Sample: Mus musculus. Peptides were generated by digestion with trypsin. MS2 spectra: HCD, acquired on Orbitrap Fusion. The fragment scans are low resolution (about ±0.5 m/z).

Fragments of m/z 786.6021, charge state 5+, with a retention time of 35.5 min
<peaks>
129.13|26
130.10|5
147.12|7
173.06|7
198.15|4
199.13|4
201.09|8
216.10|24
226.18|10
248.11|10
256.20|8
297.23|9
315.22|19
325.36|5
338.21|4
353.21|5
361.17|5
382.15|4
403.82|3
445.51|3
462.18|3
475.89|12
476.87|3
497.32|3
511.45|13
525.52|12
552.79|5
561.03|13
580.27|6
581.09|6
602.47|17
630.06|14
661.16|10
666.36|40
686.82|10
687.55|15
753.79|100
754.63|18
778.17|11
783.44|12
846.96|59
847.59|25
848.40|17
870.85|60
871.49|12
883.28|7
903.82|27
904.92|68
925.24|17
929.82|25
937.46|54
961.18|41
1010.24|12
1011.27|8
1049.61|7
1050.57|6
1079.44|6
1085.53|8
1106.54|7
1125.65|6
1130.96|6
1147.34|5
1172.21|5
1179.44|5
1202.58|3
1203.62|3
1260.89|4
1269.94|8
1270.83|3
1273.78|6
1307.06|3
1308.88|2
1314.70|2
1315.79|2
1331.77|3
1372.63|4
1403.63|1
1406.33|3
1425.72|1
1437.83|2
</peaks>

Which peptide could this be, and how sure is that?
SKVPQHSGEVATVAPVRPGLGTSEGDGGPGHGYSEGLLTK [99%]

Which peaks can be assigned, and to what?
y27^3 = 870.85; y26^3 = 846.96; y29^3 = 937.46; y30^3 = 961.18; y28^3 = 903.82; y1-H2O = 129.13; b2 = 216.10; b3 = 315.22; b12-H2O^2 = 602.47; y12^2 = 630.06; b11^2 = 561.03; b9^2 = 475.89; b10^2 = 525.52; b13^2 = 661.16; y14^2 = 686.82; y2 = 248.11; b3-H2O = 297.23; b10 = 1049.61; y1 = 147.12; b10 M+1 = 1050.57; y3 = 361.17; y10^2 = 552.79; b2-H2O = 198.15; y14 = 1372.63; y13 = 1315.79